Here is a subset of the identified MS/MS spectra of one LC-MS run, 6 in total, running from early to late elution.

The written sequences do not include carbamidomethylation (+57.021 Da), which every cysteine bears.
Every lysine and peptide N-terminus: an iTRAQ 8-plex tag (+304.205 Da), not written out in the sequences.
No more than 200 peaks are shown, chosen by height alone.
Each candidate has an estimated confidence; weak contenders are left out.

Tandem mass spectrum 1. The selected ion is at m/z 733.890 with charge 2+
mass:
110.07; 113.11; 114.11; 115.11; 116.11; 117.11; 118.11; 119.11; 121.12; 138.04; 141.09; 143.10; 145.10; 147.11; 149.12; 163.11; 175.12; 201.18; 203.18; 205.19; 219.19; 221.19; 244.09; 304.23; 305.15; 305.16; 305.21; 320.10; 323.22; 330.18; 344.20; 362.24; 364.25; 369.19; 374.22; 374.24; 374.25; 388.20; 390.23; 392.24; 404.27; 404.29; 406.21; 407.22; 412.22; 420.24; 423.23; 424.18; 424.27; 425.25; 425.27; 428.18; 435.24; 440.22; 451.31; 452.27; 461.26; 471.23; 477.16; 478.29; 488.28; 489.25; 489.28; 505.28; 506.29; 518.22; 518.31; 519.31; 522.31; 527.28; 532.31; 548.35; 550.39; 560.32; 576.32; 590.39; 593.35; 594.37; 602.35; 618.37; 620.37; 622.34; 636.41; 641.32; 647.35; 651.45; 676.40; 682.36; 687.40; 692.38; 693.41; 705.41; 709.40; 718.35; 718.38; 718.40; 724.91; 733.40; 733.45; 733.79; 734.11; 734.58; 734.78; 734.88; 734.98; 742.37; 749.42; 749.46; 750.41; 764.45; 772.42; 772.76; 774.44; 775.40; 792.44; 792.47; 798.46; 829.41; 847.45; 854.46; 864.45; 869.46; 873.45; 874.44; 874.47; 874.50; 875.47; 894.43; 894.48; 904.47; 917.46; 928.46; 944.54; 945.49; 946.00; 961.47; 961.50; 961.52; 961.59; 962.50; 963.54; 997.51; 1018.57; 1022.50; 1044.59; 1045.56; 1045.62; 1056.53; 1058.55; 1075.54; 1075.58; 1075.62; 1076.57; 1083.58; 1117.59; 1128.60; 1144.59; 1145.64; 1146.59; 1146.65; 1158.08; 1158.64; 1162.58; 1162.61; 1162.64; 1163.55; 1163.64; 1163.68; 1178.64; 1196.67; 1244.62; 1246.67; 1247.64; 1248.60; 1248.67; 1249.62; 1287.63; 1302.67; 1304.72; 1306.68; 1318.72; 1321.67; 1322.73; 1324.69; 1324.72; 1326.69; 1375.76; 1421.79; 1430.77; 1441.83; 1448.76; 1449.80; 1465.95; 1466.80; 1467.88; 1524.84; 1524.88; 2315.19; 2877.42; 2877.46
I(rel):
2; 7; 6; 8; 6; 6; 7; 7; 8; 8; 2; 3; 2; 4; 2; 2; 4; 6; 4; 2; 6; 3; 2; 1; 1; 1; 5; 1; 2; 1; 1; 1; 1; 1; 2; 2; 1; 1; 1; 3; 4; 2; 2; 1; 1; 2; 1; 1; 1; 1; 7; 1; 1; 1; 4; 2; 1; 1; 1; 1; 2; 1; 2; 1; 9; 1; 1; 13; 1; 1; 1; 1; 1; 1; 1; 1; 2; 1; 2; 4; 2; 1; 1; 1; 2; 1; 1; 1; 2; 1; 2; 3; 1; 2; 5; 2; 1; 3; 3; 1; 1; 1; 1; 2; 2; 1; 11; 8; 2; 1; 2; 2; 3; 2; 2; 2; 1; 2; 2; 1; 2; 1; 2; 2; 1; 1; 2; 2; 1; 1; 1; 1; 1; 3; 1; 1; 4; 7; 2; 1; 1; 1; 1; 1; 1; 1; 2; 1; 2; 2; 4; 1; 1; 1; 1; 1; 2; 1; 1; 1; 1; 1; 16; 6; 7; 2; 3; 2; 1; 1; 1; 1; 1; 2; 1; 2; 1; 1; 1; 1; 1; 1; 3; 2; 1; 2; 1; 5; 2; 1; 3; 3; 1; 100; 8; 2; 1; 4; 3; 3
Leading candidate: SNPDGVAVTFR (0.90)
Backbone bonds with an ion: 9 of 10 | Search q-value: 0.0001 | Neutral mass: 1465.765 Da
Peaks accounted for:
  175.12 y(1) +R
  423.23 y(3) +TF
  522.31 y(4) +V
  593.35 y(5) +A
  749.42 y(7) +GV
  864.45 y(8) +D
  961.52 y(9) +P
  1075.54 y(10) +N
  392.24 b(1) +S
  506.29 b(2) +N
  718.38 b(4) +PD
  775.40 b(5) +G
  874.47 b(6) +V
  945.49 b(7) +A
  305.16 y(2)-NH3
  406.21 y(3)-NH3
  505.28 y(4)-NH3
  576.32 y(5)-NH3
  1058.55 y(10)-NH3
  488.28 b(2)-H2O
  489.25 b(2)-NH3
  928.46 b(7)-NH3
  364.25 a(1)
  478.29 a(2)
  305.21 tag ion
  113.11 reporter ion
  114.11 reporter ion
  115.11 reporter ion
  116.11 reporter ion
  117.11 reporter ion
  118.11 reporter ion
  119.11 reporter ion
  121.12 reporter ion

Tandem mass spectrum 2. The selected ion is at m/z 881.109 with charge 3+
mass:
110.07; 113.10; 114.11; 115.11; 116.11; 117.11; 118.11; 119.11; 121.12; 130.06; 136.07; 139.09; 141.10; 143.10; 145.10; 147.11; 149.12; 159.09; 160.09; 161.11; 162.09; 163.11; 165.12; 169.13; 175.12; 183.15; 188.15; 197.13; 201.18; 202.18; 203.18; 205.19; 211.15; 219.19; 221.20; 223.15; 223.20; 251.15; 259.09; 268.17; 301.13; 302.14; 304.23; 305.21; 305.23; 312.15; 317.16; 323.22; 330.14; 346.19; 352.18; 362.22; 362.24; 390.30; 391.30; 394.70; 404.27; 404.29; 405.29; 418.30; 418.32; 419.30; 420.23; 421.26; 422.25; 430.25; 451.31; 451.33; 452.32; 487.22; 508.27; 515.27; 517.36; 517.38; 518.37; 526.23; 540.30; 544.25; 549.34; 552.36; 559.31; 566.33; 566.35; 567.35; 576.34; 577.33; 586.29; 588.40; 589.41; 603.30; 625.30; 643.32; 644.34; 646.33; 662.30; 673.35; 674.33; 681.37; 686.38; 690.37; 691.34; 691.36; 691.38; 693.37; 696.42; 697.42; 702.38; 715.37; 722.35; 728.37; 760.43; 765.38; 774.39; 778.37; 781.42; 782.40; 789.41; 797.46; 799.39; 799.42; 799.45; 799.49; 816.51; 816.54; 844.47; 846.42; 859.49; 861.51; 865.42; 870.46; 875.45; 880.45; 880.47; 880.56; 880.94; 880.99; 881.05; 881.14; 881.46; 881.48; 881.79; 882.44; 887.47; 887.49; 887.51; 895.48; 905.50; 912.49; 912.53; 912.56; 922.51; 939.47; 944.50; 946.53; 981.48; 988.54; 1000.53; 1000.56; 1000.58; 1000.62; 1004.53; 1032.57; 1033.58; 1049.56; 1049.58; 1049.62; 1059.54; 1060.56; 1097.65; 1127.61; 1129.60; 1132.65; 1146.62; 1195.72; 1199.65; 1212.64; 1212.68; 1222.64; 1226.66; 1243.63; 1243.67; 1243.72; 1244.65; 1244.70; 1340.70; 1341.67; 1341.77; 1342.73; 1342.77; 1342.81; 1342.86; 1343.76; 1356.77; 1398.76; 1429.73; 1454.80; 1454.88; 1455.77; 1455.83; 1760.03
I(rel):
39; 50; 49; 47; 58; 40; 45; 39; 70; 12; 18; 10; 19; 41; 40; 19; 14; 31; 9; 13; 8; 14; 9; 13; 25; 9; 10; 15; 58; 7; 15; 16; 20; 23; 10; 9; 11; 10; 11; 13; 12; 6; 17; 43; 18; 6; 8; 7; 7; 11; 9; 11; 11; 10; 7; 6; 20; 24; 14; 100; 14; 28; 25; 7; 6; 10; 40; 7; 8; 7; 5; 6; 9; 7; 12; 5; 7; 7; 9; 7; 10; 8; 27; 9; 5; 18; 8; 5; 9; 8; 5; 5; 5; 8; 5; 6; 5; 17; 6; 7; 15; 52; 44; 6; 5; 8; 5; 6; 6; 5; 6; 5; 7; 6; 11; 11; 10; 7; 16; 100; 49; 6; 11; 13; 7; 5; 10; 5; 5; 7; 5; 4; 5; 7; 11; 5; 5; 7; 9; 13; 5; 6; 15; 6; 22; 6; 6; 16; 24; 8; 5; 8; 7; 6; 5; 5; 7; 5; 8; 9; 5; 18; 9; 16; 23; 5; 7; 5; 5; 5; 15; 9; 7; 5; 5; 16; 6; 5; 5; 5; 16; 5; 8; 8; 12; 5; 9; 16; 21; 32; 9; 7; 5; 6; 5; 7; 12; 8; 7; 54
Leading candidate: GSQNPVLENWYHLPVAYHGR (0.99)
Backbone bonds with an ion: 14 of 19 | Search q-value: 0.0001 | From protein: Fumarylacetoacetase (Ahy_A04g021130, A0A445DJF8) | Protein positions: 147-166 | Neutral mass: 2640.305 Da
Peaks accounted for:
  175.12 y(1) +R
  603.30 y(5)
  702.38 y(6) +V
  799.42 y(7) +P
  912.49 y(8) +L
  1049.56 y(9) +H
  1212.64 y(10) +Y
  362.24 b(1) +G
  577.33 b(3) +SQ
  691.36 b(4) +N
  887.51 b(6) +PV
  1000.58 b(7) +L
  1129.60 b(8) +E
  1243.67 b(9) +N
  1429.73 b(10) +W
  586.29 y(5)-NH3
  782.40 y(7)-NH3
  895.48 y(8)-NH3
  691.34 y(11)-NH3^2+
  559.31 b(3)-H2O
  673.35 b(4)-H2O
  870.46 b(6)-NH3
  549.34 a(3)
  875.45 precursor-NH3^3+
  268.17 internal PVA
  330.14 internal SQN
  110.07 immonium H
  159.09 immonium W
  113.10 reporter ion
  114.11 reporter ion
  115.11 reporter ion
  116.11 reporter ion
  117.11 reporter ion
  118.11 reporter ion
  119.11 reporter ion
  121.12 reporter ion

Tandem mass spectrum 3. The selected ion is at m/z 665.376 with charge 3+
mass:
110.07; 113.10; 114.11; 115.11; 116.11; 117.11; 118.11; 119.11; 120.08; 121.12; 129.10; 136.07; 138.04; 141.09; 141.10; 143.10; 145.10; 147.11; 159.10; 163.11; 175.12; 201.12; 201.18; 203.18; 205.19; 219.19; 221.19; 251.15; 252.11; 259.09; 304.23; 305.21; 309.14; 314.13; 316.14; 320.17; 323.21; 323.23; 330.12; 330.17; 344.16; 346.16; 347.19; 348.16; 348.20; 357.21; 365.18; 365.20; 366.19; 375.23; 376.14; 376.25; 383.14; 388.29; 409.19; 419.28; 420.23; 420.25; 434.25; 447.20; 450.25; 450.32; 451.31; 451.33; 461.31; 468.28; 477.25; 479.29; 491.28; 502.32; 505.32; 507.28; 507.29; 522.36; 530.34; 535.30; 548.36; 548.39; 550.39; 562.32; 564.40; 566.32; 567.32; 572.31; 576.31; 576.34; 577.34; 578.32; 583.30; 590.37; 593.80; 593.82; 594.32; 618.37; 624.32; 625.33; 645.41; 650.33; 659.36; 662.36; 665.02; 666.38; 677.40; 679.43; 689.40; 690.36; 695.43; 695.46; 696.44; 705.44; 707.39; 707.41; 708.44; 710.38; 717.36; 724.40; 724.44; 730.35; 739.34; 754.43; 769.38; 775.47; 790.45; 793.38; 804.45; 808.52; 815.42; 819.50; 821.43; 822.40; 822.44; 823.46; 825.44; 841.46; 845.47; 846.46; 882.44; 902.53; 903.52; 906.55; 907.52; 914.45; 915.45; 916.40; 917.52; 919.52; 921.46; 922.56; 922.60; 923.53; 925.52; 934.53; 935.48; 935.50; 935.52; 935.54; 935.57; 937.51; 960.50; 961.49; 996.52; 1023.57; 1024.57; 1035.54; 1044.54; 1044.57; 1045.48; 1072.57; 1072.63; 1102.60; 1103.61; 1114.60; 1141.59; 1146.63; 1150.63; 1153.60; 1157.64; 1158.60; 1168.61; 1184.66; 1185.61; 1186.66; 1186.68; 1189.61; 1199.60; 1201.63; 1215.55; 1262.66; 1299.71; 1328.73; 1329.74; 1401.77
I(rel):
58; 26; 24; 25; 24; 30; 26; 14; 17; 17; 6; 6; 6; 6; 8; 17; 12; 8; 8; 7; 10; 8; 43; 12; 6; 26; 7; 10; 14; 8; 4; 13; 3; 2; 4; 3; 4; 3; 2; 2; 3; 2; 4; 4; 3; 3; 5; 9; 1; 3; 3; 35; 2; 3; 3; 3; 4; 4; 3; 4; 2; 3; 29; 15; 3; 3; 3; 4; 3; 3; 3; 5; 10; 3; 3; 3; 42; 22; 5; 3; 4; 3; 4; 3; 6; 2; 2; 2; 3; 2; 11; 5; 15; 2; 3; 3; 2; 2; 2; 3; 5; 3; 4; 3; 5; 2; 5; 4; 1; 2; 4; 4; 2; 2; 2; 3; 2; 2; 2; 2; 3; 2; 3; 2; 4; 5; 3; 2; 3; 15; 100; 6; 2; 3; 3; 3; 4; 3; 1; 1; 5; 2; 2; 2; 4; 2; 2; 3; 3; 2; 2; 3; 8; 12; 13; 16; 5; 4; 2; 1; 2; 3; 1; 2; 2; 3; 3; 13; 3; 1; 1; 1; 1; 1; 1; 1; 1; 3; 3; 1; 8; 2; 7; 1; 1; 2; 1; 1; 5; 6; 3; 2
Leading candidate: AMSLDIHNLFPK (0.99)
Backbone bonds with an ion: 11 of 11 | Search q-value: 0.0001 | From protein: Bet v I/Major latex protein domain-containing protein (Ahy_B04g070186, A0A444ZFJ7) | Protein positions: 22-33 | Neutral mass: 1993.106 Da
Peaks accounted for:
  451.31 y(1) +K
  548.36 y(2) +P
  695.43 y(3) +F
  808.52 y(4) +L
  922.56 y(5) +N
  376.25 b(1) +A
  507.29 b(2) +M
  594.32 b(3) +S
  707.41 b(4) +L
  822.44 b(5) +D
  935.52 b(6) +I
  1072.57 b(7) +H
  593.82 b(8)^2+ +N
  1299.71 b(9) +L
  576.31 b(3)-H2O
  689.40 b(4)-H2O
  917.52 b(6)-H2O
  1168.61 b(8)-H2O
  479.29 a(2)
  566.32 a(3)
  907.52 a(6)
  1044.57 a(7)
  201.12 internal SL
  251.15 internal IH
  252.11 internal HN
  110.07 immonium H
  305.21 tag ion
  113.10 reporter ion
  114.11 reporter ion
  115.11 reporter ion
  116.11 reporter ion
  117.11 reporter ion
  118.11 reporter ion
  119.11 reporter ion
  121.12 reporter ion

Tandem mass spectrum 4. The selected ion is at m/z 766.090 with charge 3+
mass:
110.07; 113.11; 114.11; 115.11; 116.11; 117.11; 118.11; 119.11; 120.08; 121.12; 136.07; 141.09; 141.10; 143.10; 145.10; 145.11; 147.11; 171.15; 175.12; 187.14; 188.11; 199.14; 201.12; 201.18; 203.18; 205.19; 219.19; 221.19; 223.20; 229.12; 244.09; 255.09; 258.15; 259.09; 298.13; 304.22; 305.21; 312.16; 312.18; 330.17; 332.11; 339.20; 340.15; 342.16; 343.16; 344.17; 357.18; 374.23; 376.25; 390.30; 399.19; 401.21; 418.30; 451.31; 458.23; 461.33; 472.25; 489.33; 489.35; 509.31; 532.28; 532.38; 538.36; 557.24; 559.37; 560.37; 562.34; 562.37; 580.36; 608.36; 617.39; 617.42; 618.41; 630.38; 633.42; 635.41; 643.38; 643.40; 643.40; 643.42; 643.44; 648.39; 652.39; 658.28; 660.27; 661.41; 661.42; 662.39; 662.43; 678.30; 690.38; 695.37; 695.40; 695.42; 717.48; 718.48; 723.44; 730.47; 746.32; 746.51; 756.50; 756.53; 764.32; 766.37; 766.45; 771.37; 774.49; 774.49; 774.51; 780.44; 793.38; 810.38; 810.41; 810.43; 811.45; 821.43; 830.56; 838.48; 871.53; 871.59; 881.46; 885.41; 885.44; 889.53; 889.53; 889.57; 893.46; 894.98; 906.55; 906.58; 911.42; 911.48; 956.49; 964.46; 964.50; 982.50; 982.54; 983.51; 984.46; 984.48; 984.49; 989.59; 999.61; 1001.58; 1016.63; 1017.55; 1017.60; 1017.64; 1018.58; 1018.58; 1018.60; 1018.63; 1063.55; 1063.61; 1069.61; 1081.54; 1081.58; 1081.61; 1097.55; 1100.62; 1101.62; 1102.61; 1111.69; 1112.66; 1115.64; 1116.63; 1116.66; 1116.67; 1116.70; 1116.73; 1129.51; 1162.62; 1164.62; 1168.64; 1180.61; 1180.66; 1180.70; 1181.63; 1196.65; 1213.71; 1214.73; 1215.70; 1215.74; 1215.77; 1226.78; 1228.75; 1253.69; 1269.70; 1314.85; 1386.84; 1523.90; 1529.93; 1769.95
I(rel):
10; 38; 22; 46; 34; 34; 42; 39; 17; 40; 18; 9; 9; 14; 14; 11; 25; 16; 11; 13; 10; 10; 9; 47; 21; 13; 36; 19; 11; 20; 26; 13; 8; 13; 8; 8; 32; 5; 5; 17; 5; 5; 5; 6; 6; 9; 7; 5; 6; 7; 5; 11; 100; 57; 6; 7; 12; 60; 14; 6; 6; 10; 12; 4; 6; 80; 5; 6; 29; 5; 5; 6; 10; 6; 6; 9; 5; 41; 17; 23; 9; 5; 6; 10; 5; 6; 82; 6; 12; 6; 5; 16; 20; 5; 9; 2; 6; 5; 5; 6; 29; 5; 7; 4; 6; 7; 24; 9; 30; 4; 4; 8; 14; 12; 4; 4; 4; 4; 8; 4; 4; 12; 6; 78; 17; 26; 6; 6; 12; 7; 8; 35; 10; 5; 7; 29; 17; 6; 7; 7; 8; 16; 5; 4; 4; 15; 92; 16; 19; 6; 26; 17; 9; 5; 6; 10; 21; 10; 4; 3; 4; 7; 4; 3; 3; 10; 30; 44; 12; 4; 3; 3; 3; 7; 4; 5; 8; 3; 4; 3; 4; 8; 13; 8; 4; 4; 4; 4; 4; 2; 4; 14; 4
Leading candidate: LAATLDQVVVATDDEK (0.99)
Backbone bonds with an ion: 15 of 15 | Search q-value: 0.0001 | Neutral mass: 2295.248 Da
Peaks accounted for:
  451.31 y(1) +K
  580.36 y(2) +E
  695.40 y(3) +D
  810.41 y(4) +D
  911.48 y(5) +T
  982.50 y(6) +A
  1081.58 y(7) +V
  1180.66 y(8) +V
  418.30 b(1) +L
  489.33 b(2) +A
  560.37 b(3) +A
  661.42 b(4) +T
  774.51 b(5) +L
  889.53 b(6) +D
  1017.60 b(7) +Q
  1116.66 b(8) +V
  1215.74 b(9) +V
  793.38 y(4)-NH3
  893.46 y(5)-H2O
  964.50 y(6)-H2O
  1063.55 y(7)-H2O
  532.28 y(7)-H2O^2+
  1162.62 y(8)-H2O
  695.37 y(10)-H2O^2+
  643.40 b(4)-H2O
  756.50 b(5)-H2O
  871.53 b(6)-H2O
  390.30 a(1)
  461.33 a(2)
  532.38 a(3)
  746.51 a(5)
  989.59 a(7)
  171.15 internal VV-CO
  199.14 internal VV
  201.12 internal LD-CO
  229.12 internal LD
  244.09 internal DQ
  343.16 internal DQV
  401.21 internal ATLD
  113.11 reporter ion
  114.11 reporter ion
  115.11 reporter ion
  116.11 reporter ion
  117.11 reporter ion
  118.11 reporter ion
  119.11 reporter ion
  121.12 reporter ion
  662.43 b(4) 13C

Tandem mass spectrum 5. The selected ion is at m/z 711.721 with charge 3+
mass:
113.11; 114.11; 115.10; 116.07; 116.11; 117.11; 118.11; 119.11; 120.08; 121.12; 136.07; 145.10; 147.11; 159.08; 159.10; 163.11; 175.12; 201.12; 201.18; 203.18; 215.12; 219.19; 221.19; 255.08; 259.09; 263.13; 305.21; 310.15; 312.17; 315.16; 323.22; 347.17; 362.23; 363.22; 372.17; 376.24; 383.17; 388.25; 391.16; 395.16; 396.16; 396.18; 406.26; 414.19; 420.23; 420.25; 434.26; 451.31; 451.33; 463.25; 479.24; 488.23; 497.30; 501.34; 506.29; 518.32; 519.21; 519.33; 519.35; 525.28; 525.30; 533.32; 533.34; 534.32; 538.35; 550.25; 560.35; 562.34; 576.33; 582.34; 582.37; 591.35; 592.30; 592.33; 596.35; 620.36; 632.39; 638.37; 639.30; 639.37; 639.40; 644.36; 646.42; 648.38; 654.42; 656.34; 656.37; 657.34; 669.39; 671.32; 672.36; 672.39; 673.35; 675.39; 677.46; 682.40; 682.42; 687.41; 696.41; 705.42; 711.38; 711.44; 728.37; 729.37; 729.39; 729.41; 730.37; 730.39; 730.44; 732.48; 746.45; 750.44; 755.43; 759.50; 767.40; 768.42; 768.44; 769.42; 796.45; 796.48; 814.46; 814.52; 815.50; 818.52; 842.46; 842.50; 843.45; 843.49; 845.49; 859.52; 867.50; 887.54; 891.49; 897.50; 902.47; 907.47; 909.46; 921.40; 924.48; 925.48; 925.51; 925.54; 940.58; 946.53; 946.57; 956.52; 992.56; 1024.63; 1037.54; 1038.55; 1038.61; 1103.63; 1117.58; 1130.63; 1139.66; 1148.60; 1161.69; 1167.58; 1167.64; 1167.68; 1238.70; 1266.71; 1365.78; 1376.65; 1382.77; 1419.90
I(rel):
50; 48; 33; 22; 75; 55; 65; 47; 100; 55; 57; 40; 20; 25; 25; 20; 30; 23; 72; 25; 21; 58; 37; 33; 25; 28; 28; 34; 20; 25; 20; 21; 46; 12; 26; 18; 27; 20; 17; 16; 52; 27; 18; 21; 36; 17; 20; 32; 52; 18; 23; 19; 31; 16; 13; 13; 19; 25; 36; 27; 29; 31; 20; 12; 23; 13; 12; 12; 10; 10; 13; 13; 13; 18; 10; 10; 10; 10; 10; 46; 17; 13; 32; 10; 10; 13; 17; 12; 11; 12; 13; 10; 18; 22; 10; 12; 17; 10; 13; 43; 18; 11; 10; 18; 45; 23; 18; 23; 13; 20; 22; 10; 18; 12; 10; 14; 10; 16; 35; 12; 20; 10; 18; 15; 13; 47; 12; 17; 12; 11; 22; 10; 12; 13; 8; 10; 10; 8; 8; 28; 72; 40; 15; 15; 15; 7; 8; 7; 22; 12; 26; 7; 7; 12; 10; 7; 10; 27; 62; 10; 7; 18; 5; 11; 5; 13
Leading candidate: TLYNELEVVEGMK (0.90)
Backbone bonds with an ion: 8 of 12 | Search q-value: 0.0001 | Neutral mass: 2132.141 Da
Peaks accounted for:
  451.33 y(1) +K
  582.37 y(2) +M
  768.44 y(4) +EG
  867.50 y(5) +V
  434.26 y(5)^2+
  519.35 b(2) +TL
  682.42 b(3) +Y
  925.51 b(5) +NE
  1167.64 b(7) +LE
  1266.71 b(8) +V
  1365.78 b(9) +V
  596.35 y(8)-NH3^2+
  501.34 b(2)-H2O
  654.42 a(3)
  113.11 reporter ion
  114.11 reporter ion
  115.10 reporter ion
  116.11 reporter ion
  117.11 reporter ion
  118.11 reporter ion
  119.11 reporter ion
  121.12 reporter ion

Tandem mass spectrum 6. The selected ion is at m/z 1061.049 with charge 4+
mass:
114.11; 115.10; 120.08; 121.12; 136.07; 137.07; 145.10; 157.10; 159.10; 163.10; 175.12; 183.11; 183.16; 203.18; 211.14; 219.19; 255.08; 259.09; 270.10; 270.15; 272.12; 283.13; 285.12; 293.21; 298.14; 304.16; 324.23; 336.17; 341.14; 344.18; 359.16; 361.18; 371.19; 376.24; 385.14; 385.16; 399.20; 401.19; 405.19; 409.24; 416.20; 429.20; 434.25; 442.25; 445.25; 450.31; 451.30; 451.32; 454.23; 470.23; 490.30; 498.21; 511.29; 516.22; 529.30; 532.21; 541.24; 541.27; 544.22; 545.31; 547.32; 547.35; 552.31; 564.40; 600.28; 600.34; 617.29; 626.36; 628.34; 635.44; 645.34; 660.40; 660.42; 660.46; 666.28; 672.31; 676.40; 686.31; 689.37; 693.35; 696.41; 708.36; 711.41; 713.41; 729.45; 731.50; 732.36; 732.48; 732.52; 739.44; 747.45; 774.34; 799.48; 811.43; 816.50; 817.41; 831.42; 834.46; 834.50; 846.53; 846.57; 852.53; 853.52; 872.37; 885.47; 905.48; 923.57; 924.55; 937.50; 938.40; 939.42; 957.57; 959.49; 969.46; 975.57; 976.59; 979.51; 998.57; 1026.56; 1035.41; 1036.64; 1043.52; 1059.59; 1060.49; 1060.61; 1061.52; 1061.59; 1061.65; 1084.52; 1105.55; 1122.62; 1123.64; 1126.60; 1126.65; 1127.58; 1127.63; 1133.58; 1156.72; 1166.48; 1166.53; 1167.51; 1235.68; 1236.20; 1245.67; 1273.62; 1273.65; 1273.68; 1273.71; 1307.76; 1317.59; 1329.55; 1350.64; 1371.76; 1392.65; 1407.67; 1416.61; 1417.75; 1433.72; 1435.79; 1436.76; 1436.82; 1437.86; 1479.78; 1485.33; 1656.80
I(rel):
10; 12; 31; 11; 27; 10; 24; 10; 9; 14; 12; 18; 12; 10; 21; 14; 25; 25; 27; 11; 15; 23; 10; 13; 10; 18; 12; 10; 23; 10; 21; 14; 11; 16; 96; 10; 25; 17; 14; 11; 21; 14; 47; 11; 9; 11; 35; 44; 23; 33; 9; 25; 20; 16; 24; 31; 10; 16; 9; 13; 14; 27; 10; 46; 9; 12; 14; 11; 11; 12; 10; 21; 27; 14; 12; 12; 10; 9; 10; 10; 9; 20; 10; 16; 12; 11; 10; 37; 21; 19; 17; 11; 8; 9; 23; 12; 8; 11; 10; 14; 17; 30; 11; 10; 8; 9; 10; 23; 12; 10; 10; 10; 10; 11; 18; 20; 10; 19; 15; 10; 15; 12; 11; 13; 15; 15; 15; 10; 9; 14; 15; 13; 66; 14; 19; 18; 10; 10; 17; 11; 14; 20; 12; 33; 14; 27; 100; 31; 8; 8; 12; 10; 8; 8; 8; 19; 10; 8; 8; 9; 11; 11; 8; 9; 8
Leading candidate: ELLSSYEFPGDDIPIISGSALLALEALM[Oxidation]ENPAIK (0.90)
Backbone bonds with an ion: 16 of 33 | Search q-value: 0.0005 | From protein: Elongation factor Tu (Ahy_B03g068713, A0A445AB33) | Protein positions: 236-269 | Neutral mass: 4240.167 Da
Peaks accounted for:
  451.32 y(1) +K
  564.40 y(2) +I
  635.44 y(3) +A
  732.48 y(4) +P
  846.53 y(5) +N
  975.57 y(6) +E
  1122.62 y(7) +M[Oxidation]
  1235.68 y(8) +L
  1435.79 y(10) +EA
  434.25 b(1) +E
  547.35 b(2) +L
  660.42 b(3) +L
  747.45 b(4) +S
  834.50 b(5) +S
  1126.60 b(7) +YE
  1273.65 b(8) +F
  957.57 y(6)-H2O
  1417.75 y(10)-H2O
  729.45 b(4)-H2O
  341.14 internal ENP
  385.14 internal PGDD
  136.07 immonium Y
  114.11 reporter ion
  115.10 reporter ion
  121.12 reporter ion

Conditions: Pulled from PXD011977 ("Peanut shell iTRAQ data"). This sample is of Arachis hypogaea origin. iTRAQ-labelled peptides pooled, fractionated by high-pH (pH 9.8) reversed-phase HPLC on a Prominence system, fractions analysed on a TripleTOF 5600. The sample: run type: fraction series; material: shell; extract: high-pH reversed-phase peptide fraction; itraq channels: mixed treatment conditions. The peptides come from proteins digested with trypsin. Analysis was carried out on TripleTOF 5600.